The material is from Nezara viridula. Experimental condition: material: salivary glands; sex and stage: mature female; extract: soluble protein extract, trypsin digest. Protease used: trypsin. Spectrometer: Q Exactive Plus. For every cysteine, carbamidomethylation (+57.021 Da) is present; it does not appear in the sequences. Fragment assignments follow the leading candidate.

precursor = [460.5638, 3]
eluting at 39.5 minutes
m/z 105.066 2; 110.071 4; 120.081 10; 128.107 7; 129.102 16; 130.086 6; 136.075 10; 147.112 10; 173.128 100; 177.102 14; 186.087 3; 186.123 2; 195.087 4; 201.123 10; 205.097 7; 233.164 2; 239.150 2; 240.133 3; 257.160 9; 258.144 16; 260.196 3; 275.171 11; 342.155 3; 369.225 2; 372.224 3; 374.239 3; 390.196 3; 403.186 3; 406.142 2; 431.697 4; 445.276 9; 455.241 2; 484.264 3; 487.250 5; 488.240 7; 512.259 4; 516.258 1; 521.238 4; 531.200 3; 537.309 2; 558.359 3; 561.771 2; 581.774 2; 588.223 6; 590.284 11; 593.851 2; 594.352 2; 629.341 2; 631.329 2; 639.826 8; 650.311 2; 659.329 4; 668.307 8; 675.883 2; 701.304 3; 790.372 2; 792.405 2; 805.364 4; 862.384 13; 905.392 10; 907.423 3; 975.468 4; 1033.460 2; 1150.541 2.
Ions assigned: 147.112 [y1]; 275.171 [y2]; 390.196 [y3]; 521.238 [y4]; 668.307 [y5]; 805.364 [y6]; 403.186 [y6(2+)]; 862.384 [y7]; 431.697 [y7(2+)]; 975.468 [y8]; 488.240 [y8(2+)]; 561.771 [y9(2+)]; 590.284 [y10(2+)]; 201.123 [b2]; 258.144 [b3]; 129.102 [y1-H2O]; 130.086 [y1-NH3]; 257.160 [y2-H2O]; 581.774 [y10-NH3(2+)]; 240.133 [b3-H2O]; 173.128 [a2]; 177.102 [GF-CO internal]; 195.087 [GH internal]; 205.097 [GF internal]; 342.155 [GHF internal]; 455.241 [FIGH internal]; 531.200 [HFMD internal]; 110.071 [immonium H]; 120.081 [immonium F]
Best candidate: SIGFIGHFMDQK
Probability correct: 99%
Modified residues: none; Precursor mass error: -0.6 ppm; Bonds covered: 10 of 11; Taxon: Nezara viridula